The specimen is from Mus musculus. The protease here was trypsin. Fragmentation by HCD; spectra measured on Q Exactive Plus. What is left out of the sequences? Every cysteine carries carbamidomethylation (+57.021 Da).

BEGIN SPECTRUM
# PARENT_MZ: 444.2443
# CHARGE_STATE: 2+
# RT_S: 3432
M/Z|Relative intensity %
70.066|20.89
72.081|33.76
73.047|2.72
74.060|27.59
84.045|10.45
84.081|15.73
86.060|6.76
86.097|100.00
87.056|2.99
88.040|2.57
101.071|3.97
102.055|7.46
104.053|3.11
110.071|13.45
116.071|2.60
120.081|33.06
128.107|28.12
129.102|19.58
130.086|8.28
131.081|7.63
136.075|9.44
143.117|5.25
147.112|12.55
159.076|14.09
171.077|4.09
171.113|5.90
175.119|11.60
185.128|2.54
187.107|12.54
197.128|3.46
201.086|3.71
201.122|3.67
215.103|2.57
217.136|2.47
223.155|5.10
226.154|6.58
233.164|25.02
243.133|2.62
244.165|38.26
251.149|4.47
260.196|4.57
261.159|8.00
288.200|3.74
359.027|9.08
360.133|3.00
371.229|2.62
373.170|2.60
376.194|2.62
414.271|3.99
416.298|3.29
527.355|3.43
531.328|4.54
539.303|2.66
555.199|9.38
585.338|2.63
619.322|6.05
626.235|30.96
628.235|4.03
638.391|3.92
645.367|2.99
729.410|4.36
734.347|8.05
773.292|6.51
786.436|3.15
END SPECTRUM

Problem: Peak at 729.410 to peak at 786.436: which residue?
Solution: For a gap of 57.026, the match is glycine (G), with residue mass 57.021.

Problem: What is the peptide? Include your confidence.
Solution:
1) TGSDLGIPK, almost certain

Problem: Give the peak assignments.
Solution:
- P immonium, 70.066
- a(1), 74.060
- K-NH3 immonium, 84.081
- L/I immonium, 86.097
- D immonium, 88.040
- y(1)-H2O, 129.102
- y(1)-NH3, 130.086
- a(2), 131.081
- y(1), 147.112
- b(2), 159.076
- y(2)-H2O, 226.154
- y(2), 244.165
- GSDL internal, 373.170
- y(4), 414.271
- y(5), 527.355
- y(7), 729.410
- y(8), 786.436